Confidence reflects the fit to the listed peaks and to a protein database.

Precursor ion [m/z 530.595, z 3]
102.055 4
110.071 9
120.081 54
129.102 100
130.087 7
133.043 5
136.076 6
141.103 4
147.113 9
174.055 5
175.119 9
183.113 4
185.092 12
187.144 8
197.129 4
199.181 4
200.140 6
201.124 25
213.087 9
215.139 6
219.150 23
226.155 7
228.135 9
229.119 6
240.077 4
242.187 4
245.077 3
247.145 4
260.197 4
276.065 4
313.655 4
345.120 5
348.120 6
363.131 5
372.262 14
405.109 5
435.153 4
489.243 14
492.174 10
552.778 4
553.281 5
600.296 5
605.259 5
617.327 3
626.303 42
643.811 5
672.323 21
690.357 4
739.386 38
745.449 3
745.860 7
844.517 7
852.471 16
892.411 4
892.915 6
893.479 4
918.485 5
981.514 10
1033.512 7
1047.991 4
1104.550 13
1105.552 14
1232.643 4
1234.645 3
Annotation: nothing assigned
Rank 1: no confident match
Measured neutral mass: 1588.763 Da

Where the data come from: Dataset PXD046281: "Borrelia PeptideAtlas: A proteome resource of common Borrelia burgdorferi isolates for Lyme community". Organism(s): Borreliella burgdorferi. Conditions of this sample: run type: fraction series; strain: B31-5A4; extract: total proteome, high pH reversed-phase fractionation; fraction: fraction 6.